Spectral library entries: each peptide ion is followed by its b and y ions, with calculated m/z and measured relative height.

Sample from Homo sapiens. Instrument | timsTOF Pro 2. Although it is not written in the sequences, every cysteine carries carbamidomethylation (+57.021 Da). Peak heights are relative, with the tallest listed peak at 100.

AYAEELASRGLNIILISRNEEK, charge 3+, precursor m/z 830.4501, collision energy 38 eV
306.145 48.2% (b3)
438.233 33.9% (y7^2)
494.775 100.0% (y8^2)
524.757 39.6% (b10^2)
551.317 36.3% (y9^2)
564.230 24.5% (b5)
638.320 50.6% (b12^2)
675.342 9.8% (y5)
694.862 31.8% (b13^2)
748.351 41.2% (b7)
762.374 42.8% (y6)
807.946 4.9% (b15^2)
875.458 3.7% (y7)
907.018 25.3% (y16^2)
963.560 35.1% (y17^2)
988.542 10.2% (y8)
1028.081 25.7% (y18^2)
1092.603 47.3% (y19^2)
1101.626 21.2% (y9)
1128.121 37.5% (y20^2)
1161.590 35.1% (b11)
1172.119 31.0% (b21^2)
1275.633 27.8% (b12)

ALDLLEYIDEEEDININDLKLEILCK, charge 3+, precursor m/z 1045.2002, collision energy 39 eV
300.155 54.5% (b3)
413.239 97.8% (b4)
526.324 88.2% (b5)
533.312 46.6% (y4)
623.347 52.8% (y10^2)
655.366 85.9% (b6)
775.438 38.8% (y6)
818.429 43.3% (b7)
915.487 29.8% (y15^2)
931.513 25.9% (b8)
1016.617 30.9% (y8)
1044.530 100.0% (y17^2)
1046.540 65.2% (b9)
1102.044 49.4% (y18^2)
1158.586 68.6% (y19^2)
1175.583 34.8% (b10)
1240.117 47.2% (y20^2)
1304.626 89.3% (b11)
1304.639 61.8% (y21^2)
1361.181 65.7% (y22^2)
1414.229 18.0% (b24^2)
1548.695 34.8% (b13)

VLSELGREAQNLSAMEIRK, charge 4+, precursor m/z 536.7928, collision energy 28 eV
416.298 60.7% (y3)
417.729 68.4% (y7^2)
545.341 65.8% (y4)
676.381 58.3% (y5)
747.418 60.1% (y6)
834.450 100.0% (y7)
921.475 19.6% (b17^2)
955.521 48.7% (b9)
1061.577 32.9% (y9)

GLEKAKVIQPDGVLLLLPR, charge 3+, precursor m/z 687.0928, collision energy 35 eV
385.256 59.7% (y3)
428.250 82.0% (b4)
498.316 50.0% (y9^2)
532.827 78.7% (b10^2)
546.842 98.0% (y10^2)
627.382 49.0% (b6)
667.414 11.7% (y12^2)
839.535 11.7% (b8)
967.594 100.0% (b9)
995.625 61.7% (y9)
1092.678 53.4% (y10)
1179.673 38.8% (b11)

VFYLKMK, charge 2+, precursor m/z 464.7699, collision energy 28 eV
278.153 28.4% (y2)
406.248 43.8% (y3)
519.332 100.0% (y4)
682.396 80.8% (y5)
829.464 41.1% (y6)

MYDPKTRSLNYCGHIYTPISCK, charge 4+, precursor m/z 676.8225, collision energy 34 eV
394.175 71.0% (y3)
410.138 57.4% (b3)
604.312 46.0% (y5)
668.313 100.0% (y11^2)
705.360 26.7% (y6)
765.347 6.2% (b12^2)
862.388 67.6% (b14^2)
868.423 28.4% (y7)
1099.511 14.8% (b18^2)

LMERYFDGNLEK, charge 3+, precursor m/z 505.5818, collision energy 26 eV
276.155 15.6% (y2)
389.239 19.5% (y3)
503.282 20.1% (y4)
560.304 32.1% (y5)
563.753 21.3% (b9^2)
571.285 44.1% (y9^2)
635.807 75.7% (y10^2)
675.331 27.9% (y6)
693.339 32.7% (b5)
701.327 100.0% (y11^2)
822.399 21.3% (y7)
985.463 11.1% (y8)
1126.499 16.5% (b9)
1239.583 16.5% (b10)